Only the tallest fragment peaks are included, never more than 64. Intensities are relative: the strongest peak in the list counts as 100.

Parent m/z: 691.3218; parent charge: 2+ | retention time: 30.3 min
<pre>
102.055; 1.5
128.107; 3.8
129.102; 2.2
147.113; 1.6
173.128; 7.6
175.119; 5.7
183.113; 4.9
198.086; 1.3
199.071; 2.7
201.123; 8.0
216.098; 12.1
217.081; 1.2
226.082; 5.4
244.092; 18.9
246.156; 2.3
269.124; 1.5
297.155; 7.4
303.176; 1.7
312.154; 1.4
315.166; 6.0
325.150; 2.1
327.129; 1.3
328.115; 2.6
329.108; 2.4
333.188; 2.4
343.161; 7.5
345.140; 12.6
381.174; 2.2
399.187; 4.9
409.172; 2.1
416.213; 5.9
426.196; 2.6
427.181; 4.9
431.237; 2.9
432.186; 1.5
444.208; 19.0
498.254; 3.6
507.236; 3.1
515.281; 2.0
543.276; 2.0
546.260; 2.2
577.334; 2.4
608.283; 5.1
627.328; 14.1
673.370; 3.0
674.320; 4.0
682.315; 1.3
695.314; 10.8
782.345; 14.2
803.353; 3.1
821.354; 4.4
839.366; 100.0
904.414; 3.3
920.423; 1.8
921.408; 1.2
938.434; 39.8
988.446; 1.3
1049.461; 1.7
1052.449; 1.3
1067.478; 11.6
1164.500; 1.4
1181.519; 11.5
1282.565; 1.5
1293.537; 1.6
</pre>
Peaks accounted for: 175.119 y1, 246.156 y2, 333.188 y3, 507.236 y4, 608.283 y5, 695.314 y6, 782.345 y7, 839.366 y8, 938.434 y9, 1067.478 y10, 1181.519 y11, 1282.565 y12, 201.123 b2, 315.166 b3, 444.208 b4, 543.276 b5, 1049.461 b10, 821.354 y8-H2O, 920.423 y9-H2O, 921.408 y9-NH3, 1164.500 y11-NH3, 183.113 b2-H2O, 297.155 b3-H2O, 426.196 b4-H2O, 427.181 b4-NH3, 173.128 a2, 416.213 a4, 515.281 a5, 682.315 parent-H2O²⁺, 198.086 internal TN-H2O, 216.098 internal TN, 226.082 internal NE-H2O, 244.092 internal NE, 325.150 internal NEV-H2O, 327.129 internal TNE-H2O, 343.161 internal NEV, 345.140 internal TNE, 102.055 E immonium
First choice: VTNEVGSSTC(pam)SAR
How sure: 0.90
PTMs: propionamide on C10
Calculated mass: 1380.6303 Da
Precursor error: -0.9 ppm
Explained intensity: 83%
Bond coverage: 12 of 12
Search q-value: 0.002
Source protein: Titin (Ttn, A2ASS6)
Measured neutral mass: 1380.629 Da

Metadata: The specimen is from Mus musculus. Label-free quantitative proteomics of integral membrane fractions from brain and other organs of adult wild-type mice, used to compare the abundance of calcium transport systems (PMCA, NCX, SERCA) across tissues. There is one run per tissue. The sample: genotype: wild type; material: skeletal muscle; extract: integral membrane fraction (carbonate-extracted); time: adult. The proteins underwent trypsin digestion.